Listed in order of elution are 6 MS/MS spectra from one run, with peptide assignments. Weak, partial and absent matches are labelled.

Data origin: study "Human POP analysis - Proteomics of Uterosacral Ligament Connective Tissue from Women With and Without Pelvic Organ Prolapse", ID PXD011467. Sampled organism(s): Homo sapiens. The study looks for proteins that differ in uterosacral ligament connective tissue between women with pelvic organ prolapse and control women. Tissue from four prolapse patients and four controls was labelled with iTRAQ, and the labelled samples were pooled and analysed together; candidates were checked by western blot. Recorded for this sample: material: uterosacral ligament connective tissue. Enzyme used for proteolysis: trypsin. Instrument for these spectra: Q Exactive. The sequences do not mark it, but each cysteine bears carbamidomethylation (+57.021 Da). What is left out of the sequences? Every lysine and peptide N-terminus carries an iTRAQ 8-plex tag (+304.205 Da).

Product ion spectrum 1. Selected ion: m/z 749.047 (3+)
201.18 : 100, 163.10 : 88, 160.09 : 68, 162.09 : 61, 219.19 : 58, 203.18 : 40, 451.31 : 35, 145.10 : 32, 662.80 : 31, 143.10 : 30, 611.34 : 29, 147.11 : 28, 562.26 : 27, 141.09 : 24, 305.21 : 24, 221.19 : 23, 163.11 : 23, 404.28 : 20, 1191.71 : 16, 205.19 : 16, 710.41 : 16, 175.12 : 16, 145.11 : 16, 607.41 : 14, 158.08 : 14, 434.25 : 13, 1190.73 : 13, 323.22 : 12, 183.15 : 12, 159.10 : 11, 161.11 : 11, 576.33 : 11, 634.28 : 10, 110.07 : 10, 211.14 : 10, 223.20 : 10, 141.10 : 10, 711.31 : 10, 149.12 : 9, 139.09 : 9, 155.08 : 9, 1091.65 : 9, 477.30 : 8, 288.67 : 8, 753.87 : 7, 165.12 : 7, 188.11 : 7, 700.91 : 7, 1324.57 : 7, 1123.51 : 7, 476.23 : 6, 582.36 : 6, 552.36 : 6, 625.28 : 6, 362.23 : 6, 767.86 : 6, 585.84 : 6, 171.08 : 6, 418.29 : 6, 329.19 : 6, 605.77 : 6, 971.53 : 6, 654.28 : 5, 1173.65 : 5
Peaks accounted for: y1 at 451.31 | y2 at 611.34 | y3 at 710.41 | b2 at 576.33 | b2++ at 288.67 | b5++ at 476.23 | b7 at 1123.51 | b7++ at 562.26 | b8++ at 605.77 | b9++ at 634.28 | b10 at 1324.57 | b10++ at 662.80 | b11++ at 711.31 | b12++ at 767.86 | b9-H2O++ at 625.28 | b10-NH3++ at 654.28 | cleaved tag at 305.21
Proposed peptide: RDSCQGDSGGPLVCK at M+1
ID confidence: 99%
Mods: only the fixed ones | Chemical formula: C77[13C]14H154N28[15N]2O31S2 | Precursor neutral mass: 2244.119 Da (M+1 peak)

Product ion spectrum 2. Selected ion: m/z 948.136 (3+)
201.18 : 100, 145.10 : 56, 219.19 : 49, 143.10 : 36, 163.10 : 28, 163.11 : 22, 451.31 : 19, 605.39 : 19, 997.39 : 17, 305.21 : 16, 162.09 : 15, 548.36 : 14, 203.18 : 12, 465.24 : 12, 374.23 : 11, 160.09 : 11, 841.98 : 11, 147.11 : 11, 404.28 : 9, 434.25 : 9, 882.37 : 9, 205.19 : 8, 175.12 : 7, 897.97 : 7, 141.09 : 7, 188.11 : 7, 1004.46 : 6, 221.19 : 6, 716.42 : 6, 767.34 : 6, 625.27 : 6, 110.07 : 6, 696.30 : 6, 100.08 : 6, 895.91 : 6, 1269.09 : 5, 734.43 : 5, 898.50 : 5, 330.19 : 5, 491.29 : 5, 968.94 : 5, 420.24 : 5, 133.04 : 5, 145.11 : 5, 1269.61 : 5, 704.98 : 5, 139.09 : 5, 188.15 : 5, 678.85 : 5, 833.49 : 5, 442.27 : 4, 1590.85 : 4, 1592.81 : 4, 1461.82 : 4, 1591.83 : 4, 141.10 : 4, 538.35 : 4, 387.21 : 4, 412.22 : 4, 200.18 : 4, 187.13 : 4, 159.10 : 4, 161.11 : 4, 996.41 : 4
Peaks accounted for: y1 at 451.31 | y2 at 548.36 | y3 at 605.39 | y4 at 734.43 | y5 at 833.49 | b1 at 465.24 | b2 at 625.27 | b3 at 696.30 | b4 at 767.34 | b5 at 882.37 | b6 at 997.39 | b11++ at 968.94 | b12++ at 1004.46 | y4-H2O at 716.42 | C(cam) immonium at 133.04 | cleaved tag at 305.21
Proposed peptide: CCAADDKEACFAVEGPK at M+2
ID confidence: 99%
Mods: only the fixed ones | Chemical formula: C99[13C]21H194N31[15N]3O38S3 | Precursor neutral mass: 2841.386 Da (M+2 peak)

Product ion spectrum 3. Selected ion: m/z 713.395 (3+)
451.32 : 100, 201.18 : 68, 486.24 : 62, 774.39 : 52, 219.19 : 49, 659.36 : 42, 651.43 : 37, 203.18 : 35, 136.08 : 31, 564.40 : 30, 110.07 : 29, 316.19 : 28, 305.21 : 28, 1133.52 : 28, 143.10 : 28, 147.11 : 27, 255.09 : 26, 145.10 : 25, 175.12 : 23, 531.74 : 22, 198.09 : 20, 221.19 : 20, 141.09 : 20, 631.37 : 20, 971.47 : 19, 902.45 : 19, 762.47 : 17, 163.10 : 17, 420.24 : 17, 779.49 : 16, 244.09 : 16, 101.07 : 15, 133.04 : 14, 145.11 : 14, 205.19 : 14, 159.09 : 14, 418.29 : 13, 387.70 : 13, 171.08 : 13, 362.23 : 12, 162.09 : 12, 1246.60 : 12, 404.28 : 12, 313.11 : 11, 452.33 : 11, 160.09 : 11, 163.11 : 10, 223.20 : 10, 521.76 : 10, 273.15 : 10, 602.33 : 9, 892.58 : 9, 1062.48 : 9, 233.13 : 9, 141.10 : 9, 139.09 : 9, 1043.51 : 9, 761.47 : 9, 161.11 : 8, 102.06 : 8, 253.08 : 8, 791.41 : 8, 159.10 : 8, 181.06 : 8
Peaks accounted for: y1 at 451.32 | y2 at 564.40 | y3 at 651.43 | y4 at 779.49 | y5 at 892.58 | b1 at 362.23 | b4 at 659.36 | b5 at 774.39 | b6 at 902.45 | b7 at 1062.48 | b8 at 1133.52 | b9 at 1246.60 | y4-H2O at 761.47 | y4-NH3 at 762.47 | a4 at 631.37 | Q immonium at 101.07 | C(cam) immonium at 133.04 | cleaved tag at 305.21
Proposed peptide: GD[Dehydrated]SIDQCALIQSIK
ID confidence: 70%
Alternatives: GDS[Dehydrated]IDQCALIQSIK [10%]; GDSID[Dehydrated]QCALIQSIK [5%]
Precursor neutral mass: 2137.163 Da

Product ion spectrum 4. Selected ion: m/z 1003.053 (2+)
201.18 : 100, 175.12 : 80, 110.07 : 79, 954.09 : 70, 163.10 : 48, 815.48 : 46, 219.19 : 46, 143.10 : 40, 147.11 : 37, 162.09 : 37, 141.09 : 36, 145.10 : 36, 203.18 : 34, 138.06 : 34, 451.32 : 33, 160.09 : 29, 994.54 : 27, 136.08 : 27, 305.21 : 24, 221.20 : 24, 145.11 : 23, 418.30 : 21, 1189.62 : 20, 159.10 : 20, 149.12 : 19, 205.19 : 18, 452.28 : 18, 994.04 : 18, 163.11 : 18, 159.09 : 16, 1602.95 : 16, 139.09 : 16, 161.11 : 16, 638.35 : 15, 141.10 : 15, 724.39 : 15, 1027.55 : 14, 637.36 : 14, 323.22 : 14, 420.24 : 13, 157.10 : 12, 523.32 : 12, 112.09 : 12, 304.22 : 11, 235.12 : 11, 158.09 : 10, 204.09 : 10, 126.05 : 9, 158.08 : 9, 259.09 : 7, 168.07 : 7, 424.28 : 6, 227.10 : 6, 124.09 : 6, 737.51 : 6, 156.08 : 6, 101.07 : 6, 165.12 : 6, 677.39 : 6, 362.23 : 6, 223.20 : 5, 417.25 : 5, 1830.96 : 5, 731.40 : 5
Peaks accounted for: y1 at 175.12 | y3 at 417.25 | y6 at 815.48 | y8 at 1027.55 | b1 at 452.28 | b2 at 523.32 | b3 at 637.36 | b4 at 724.39 | b8 at 1189.62 | y1-NH3 at 158.09 | a1 at 424.28 | parent-NH3++ at 994.04 | R-NH3 immonium at 112.09 | W immonium at 159.09 | cleaved tag at 305.21 | parent-NH3++ isotope at 994.54
Proposed peptide: FANSPRPDLWVLER at M+1
ID confidence: 99%
Mods: only the fixed ones | Chemical formula: C85[13C]7H142N25[15N]O24 | Precursor neutral mass: 2004.091 Da (M+1 peak)

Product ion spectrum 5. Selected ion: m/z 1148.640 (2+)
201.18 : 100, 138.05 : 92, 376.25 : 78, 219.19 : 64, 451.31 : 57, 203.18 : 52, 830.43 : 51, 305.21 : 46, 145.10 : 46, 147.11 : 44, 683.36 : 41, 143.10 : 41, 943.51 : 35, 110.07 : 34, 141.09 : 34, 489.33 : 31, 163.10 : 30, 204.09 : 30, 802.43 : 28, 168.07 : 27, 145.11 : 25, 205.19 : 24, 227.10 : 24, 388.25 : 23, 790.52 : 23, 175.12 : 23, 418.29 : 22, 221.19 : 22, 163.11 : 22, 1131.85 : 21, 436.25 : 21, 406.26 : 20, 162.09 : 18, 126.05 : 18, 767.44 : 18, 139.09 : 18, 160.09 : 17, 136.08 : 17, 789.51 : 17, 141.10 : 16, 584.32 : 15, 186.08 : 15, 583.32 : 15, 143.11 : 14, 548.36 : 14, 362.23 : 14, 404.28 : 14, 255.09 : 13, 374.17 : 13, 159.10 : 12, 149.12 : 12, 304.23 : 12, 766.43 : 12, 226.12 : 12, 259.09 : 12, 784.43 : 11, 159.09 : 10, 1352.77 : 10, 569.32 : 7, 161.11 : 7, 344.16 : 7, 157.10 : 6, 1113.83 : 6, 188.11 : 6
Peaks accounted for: y1 at 451.31 | y4 at 767.44 | y9 at 1352.77 | b1 at 406.26 | b2 at 569.32 | b3 at 683.36 | b4 at 830.43 | b5 at 943.51 | a4 at 802.43 | Y immonium at 136.08 | cleaved tag at 305.21
Proposed peptide: TYNFLPEFLVSTQK at M+1
ID confidence: 99%
Mods: only the fixed ones | Chemical formula: C94[13C]14H167N23[15N]2O29 | Precursor neutral mass: 2295.265 Da (M+1 peak)

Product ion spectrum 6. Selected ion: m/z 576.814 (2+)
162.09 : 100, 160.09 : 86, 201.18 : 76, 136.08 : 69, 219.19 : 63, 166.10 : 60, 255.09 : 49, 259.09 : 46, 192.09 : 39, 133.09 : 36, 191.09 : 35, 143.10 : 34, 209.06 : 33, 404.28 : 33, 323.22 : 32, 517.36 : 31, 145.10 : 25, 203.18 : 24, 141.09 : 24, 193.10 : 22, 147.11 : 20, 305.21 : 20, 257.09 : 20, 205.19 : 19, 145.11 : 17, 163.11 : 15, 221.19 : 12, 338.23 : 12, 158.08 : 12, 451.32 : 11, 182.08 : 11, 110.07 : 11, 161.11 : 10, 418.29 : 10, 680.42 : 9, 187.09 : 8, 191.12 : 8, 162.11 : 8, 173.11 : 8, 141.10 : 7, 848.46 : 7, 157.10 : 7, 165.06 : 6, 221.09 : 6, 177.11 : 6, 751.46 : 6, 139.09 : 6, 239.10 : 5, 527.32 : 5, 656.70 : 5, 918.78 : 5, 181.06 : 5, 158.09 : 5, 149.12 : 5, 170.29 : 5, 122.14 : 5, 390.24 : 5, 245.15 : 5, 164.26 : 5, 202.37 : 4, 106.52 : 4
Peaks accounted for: y1 at 182.08 | y2 at 239.10 | b1 at 404.28 | b2 at 517.36 | b3 at 680.42 | b4 at 751.46 | y2-H2O at 221.09 | Y immonium at 136.08 | cleaved tag at 305.21
Proposed peptide: VLYAYGY
ID confidence: 65%
Precursor neutral mass: 1151.613 Da